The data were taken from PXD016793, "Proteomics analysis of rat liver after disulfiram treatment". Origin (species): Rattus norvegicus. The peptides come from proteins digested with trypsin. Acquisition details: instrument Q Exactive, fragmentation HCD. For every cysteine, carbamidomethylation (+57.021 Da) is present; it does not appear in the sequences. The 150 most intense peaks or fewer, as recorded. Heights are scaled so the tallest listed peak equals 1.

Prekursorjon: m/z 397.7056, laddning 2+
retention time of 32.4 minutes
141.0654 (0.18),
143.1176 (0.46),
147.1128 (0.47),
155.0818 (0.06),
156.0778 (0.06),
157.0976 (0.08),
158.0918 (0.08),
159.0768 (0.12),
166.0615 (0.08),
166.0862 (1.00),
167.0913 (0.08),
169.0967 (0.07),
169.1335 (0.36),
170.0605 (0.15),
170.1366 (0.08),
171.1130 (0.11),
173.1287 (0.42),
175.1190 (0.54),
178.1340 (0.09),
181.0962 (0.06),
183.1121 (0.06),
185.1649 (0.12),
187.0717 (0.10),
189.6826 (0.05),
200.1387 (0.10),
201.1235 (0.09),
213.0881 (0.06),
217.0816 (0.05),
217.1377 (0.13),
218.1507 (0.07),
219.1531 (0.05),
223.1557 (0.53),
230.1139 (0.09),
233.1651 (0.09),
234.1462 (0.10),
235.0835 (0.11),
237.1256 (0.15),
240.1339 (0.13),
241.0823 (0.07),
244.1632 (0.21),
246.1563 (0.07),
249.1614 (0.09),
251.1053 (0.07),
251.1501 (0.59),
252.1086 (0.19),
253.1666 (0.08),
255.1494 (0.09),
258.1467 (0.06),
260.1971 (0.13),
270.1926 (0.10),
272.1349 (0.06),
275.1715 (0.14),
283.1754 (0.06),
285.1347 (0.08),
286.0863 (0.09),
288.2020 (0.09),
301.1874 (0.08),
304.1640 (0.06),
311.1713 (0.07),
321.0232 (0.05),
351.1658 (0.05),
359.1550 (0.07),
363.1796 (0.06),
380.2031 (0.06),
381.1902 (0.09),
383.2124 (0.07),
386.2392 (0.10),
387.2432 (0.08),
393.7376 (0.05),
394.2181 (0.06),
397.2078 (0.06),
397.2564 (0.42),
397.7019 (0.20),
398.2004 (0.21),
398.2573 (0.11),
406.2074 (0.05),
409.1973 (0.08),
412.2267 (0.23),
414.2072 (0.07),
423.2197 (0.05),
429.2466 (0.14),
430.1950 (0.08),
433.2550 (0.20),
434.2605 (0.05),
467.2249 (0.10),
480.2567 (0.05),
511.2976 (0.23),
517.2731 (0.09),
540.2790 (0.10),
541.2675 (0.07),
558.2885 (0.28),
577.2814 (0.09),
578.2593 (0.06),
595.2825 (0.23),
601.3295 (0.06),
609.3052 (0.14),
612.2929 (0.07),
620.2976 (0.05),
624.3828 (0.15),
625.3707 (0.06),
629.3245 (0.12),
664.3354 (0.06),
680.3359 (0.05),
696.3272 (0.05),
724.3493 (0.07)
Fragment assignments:
166.0862 y1
237.1256 y2
200.1387 b2
301.1874 b3
429.2466 b4
558.2885 b5
629.3245 b6
183.1121 b2-NH3
283.1754 b3-H2O
540.2790 b5-H2O
541.2675 b5-NH3
612.2929 b6-NH3
601.3295 a6
359.1550 int. TQE
430.1950 int. ATQE
167.0913 y1 isotope
Likeliest peptide: KATQEAF (prob. 0.95)
Chemical formula: C35H55N9O12; Calculated mass: 793.3970 Da; Precursor error: -0.5 ppm; From protein: Fructose-bisphosphate aldolase B (Aldob, P00884); Protein positions: 322-328; Organism: Rattus norvegicus; Precursor neutral mass: 793.397 Da; Cleavage: one end was not made by the enzyme; Residues the ladder does not order: K1-A2